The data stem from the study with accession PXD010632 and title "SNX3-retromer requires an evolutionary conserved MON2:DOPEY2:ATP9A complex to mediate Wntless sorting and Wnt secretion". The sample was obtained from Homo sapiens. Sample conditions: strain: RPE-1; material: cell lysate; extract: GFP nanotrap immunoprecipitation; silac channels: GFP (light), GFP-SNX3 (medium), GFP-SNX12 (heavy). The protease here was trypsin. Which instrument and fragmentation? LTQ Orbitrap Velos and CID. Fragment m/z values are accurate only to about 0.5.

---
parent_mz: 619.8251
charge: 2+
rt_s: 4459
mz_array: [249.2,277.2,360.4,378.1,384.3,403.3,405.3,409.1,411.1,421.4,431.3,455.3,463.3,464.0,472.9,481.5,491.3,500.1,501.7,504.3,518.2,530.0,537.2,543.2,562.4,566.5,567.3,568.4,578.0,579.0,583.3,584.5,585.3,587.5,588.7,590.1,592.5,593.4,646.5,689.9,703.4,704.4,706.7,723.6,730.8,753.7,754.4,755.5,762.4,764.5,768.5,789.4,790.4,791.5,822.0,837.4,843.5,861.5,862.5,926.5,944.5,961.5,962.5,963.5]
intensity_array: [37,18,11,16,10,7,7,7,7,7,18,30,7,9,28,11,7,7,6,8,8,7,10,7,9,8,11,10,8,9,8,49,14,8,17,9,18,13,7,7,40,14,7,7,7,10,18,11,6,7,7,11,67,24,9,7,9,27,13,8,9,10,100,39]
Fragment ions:
- 384.3: y3
- 455.3: y4
- 703.4: y6
- 790.4: y7
- 861.5: y8
- 962.5: y9
- 277.2: b2
- 378.1: b3
- 843.5: y8-H2O
- 944.5: y9-H2O
- 431.3: b4-H2O
- 518.2: b5-H2O
- 837.4: b8-H2O
- 249.2: a2
- 421.4: a4
- 704.4: y6 iso1
- 791.5: y7 iso1
- 862.5: y8 iso1
- 963.5: y9 iso1
Proposed peptides:
* YITASTFAQAR[Label:13C(6)15N(4)]	0.99
Formula: C49[13C]6H85N11[15N]4O17
Theoretical neutral mass: 1237.6331 Da
Precursor error: +2.1 ppm
Explained intensity: 51%
Backbone bonds with an ion: 6 of 10
Species: Homo sapiens
Precursor neutral mass: 1237.636 Da
Residues the ladder does not order: Y1-I2, T6-F7, Q9-R11